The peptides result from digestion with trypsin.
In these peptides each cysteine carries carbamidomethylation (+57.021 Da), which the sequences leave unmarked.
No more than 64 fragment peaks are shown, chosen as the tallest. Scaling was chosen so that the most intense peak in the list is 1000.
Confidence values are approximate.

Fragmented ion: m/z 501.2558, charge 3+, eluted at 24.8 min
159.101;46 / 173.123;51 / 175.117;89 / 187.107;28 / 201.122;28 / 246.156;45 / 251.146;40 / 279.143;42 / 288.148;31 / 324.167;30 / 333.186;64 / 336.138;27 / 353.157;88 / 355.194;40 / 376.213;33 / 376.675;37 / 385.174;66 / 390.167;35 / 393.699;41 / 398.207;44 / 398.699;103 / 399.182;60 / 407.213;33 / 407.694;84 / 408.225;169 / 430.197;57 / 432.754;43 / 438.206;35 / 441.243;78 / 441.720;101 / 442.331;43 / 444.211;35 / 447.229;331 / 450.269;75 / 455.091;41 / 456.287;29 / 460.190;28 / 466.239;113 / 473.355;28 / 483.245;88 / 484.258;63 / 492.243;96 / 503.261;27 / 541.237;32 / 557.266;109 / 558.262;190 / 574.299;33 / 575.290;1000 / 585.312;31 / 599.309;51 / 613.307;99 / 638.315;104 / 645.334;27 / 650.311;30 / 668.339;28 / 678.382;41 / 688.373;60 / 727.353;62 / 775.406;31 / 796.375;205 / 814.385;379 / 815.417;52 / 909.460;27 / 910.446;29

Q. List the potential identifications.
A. SQHLFNSIQNSAR 99%

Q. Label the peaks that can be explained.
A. 175.117 y(1), 201.122 int(SI), 246.156 y(2), 279.143 y(5)-H2O^2+, 288.148 y(5)^2+, 333.186 y(3), 353.157 b(3), 399.182 b(7)-NH3^2+, 407.694 b(7)^2+, 430.197 y(4)-NH3, 447.229 y(4), 466.239 b(4), 558.262 y(5)-NH3, 575.290 y(5), 585.312 a(5), 613.307 b(5), 688.373 y(6), 727.353 b(6), 775.406 y(7), 796.375 b(7)-H2O, 814.385 b(7), 909.460 b(8)-H2O, 910.446 b(8)-NH3